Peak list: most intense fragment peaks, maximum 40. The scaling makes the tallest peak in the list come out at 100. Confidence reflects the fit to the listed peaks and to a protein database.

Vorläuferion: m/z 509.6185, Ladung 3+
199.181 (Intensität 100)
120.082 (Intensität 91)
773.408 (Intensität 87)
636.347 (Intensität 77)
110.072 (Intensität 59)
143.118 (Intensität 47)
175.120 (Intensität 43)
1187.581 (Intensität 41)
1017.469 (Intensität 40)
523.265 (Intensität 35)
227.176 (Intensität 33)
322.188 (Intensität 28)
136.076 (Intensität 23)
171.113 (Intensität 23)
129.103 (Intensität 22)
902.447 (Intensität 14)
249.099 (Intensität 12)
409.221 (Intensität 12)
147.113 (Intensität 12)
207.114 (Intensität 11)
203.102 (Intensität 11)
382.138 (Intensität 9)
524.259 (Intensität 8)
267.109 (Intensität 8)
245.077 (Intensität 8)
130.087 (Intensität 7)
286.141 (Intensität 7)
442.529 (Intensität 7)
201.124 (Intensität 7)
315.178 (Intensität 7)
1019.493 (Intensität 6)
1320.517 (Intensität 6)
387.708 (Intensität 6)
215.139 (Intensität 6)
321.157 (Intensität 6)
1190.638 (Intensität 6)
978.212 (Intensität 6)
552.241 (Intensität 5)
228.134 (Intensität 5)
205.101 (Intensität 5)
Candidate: LLIGIDEHLNAYR, 99%
Molecular formula: C69H111N19O20
Calculated mass: 1525.8253 Da
Explained intensity: 73%
Protein: N-acetyltransferase domain-containing protein (FUT82_12740, A0A0B7GXI5)
Residues: 72-84
Observed mass: 1525.834 Da
Residues whose order the peaks leave open: G4-I5, A11-Y12
Peak labels: {"199.181": "a2", "773.408": "y6", "636.347": "y5", "110.072": "imm(H)", "143.118": "int. IG-CO", "175.120": "y1", "1187.581": "y10", "1017.469": "y8", "523.265": "y4", "227.176": "b2", "136.076": "imm(Y)", "171.113": "int. IG", "902.447": "y7", "249.099": "int. EH-H2O", "409.221": "y3", "382.138": "int. DEH", "267.109": "int. EH", "245.077": "int. DE", "286.141": "int. GID", "321.157": "y2-NH3", "228.134": "int. LN"}

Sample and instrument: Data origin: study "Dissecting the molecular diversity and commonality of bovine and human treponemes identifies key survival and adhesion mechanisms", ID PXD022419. Conditions of this sample: material: cell pellet. Digestion of the proteins employed trypsin. Mass spectrometer used: Q Exactive.